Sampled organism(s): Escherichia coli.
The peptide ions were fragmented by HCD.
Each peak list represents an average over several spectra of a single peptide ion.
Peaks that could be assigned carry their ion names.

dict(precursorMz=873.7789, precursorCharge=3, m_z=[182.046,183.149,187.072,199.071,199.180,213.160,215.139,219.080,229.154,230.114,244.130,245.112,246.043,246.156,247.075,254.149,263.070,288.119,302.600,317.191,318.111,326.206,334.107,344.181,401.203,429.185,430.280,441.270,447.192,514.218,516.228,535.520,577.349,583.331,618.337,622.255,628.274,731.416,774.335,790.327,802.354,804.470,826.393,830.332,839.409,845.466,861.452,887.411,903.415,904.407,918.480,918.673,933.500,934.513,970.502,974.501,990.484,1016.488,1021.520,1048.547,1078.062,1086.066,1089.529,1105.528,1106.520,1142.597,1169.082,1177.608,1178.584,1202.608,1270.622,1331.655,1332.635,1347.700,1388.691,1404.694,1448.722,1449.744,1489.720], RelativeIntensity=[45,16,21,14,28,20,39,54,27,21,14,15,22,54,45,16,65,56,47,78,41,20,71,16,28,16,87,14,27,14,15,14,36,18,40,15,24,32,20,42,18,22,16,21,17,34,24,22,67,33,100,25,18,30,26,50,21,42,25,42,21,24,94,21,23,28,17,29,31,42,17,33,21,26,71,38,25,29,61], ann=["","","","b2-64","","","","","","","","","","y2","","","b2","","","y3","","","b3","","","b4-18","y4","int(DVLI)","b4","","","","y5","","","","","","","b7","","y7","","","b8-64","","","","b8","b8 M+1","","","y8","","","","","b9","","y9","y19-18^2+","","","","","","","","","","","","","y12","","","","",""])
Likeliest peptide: DM(+15.99)ALEDVLIIT(+42.01)GELDENLFLAAR 99%
Molecular formula: C115H187N27O40S; Share of listed intensity explained: 31%; Cleavages seen: 14 of 22; Order taken from the database: D1-M2, E5-V7, I10-T11, G12-L14, N17-L18, A22-R23